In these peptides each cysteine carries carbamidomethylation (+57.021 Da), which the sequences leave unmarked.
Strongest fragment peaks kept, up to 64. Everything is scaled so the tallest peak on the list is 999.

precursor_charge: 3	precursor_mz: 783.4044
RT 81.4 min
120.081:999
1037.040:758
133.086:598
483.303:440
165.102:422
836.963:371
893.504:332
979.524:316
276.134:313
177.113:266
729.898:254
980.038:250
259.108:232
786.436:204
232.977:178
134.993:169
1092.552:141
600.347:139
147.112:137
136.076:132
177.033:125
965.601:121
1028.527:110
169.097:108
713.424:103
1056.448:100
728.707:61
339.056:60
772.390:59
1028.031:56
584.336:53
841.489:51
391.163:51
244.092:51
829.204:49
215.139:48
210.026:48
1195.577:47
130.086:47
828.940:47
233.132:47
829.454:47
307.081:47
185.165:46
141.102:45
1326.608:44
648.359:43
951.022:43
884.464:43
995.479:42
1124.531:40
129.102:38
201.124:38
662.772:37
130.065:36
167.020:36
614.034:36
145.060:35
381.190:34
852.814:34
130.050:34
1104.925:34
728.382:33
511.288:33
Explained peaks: imm. F = 120.08, imm. Y = 136.08, internal LT = 215.14, y4-NH3^2 = 233.13, internal QD = 244.09, b2-NH3 = 259.11, b2 = 276.13, b3 = 391.16, y8^2 = 483.30, y10^2 = 584.34, y11^2 = 648.36, y12^2 = 729.90, y13^2 = 786.44, y14^2 = 836.96, y15^2 = 893.50, y16^2 = 951.02, y8 = 965.60, y17^2 = 979.52, y18-H2O^2 = 1028.03, y18-NH3^2 = 1028.53, y18^2 = 1037.04, y19-NH3^2 = 1092.55
Rank 1: FQDGDLTLYQSN[Deamidated]TILRHLGR
Estimated probability: 0.99
Other contenders: none found
PTMs: deamidation on N12 | Theoretical neutral mass: 2347.1921 Da | Intensity explained: 57% | Cleavages seen: 10 of 19 | Protein's organism: Homo sapiens

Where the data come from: Species: Homo sapiens. enzyme=trypsin. Spectra were acquired by HCD fragmentation.